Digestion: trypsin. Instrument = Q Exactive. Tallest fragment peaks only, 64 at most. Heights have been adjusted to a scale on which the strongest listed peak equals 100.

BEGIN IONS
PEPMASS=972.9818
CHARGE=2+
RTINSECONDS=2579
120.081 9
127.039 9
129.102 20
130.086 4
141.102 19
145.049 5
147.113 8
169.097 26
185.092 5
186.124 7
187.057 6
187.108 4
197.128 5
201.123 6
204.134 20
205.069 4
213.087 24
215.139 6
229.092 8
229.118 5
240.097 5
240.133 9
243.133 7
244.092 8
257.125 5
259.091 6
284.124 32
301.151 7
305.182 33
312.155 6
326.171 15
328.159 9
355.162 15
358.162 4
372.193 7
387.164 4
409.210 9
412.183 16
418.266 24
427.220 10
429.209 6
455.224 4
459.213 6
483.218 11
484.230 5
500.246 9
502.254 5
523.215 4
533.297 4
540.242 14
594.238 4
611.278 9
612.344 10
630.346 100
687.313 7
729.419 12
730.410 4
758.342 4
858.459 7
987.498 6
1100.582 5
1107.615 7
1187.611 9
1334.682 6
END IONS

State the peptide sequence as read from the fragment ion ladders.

With a charge of 2+, the precursor at m/z 972.9818 amounts to 1943.949 Da as a neutral molecule.

y ladder, read from the C-terminal end, beginning with water plus a proton (19.018):
y1 147.113: +128.095 = K
y2 204.134: +57.021 = G
y3 305.182: +101.048 = T
y4 418.266: +113.084 = L/I
y5 533.297: +115.031 = D
y6 630.346: +97.049 = P
y7 729.419: +99.073 = V
y8 858.459: +129.040 = E
y9 987.498: +129.039 = E
y10 1100.582: +113.084 = L/I
y11 1187.611: +87.029 = S
y12 1334.682: +147.071 = F
Difference between MH+ and the last y ion: 610.27 = a gap, left open

b ladder, read from the N-terminal end, beginning with a proton (1.007):
b2 169.097: +168.090 = maybe A + P; order not shown
b3 240.133: +71.036 = A
b4 355.162: +115.029 = D
b5 483.218: +128.056 = Q
b6 611.278: +128.060 = Q
b7 758.342: +147.064 = F

Together the steps give (168.090 Da)ADQQFSLEEVPDLTGK, with each open stretch written as its mass. Leu and Ile weigh the same, so both are written L.

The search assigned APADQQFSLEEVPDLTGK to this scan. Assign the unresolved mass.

168.090: AP, 168.090 by calculation
Whole peptide: calculated 1943.948 Da, measured 1943.949.

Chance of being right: 99%
Identified fragments: 630.346 y(6)+; 305.182 y(3)+; 284.124 int. PAD; 169.097 b(2)+; 418.266 y(4)+; 213.087 int. PD; 129.102 y(1)-H2O+; 204.134 y(2)+; 141.102 a(2)+; 412.183 int. PADQ; 326.171 int. EVP; 355.162 b(4)+; 540.242 int. PADQQ; 729.419 y(7)+; 483.218 b(5)+; 427.220 int. PDLT; 611.278 b(6)+; 120.081 immonium F; 1187.611 y(11)+; 240.133 b(3)+; 244.092 int. DQ; 147.113 y(1)+; 243.133 int. LE; 186.124 y(2)-H2O+; 687.313 int. PADQQF; 858.459 y(8)+; 215.139 int. LT; 987.498 y(9)+; 201.123 int. SL; 312.155 int. VPD; 1334.682 y(12)+; 259.091 int. EE; 197.128 int. VP; 257.125 int. QQ; 229.118 int. EV; 1100.582 y(10)+; 185.092 int. PD-CO; 130.086 y(1)-NH3+; 533.297 y(5)+; 187.108 y(2)-NH3+; 758.342 b(7)+; 358.162 int. EEV; 455.224 a(5)+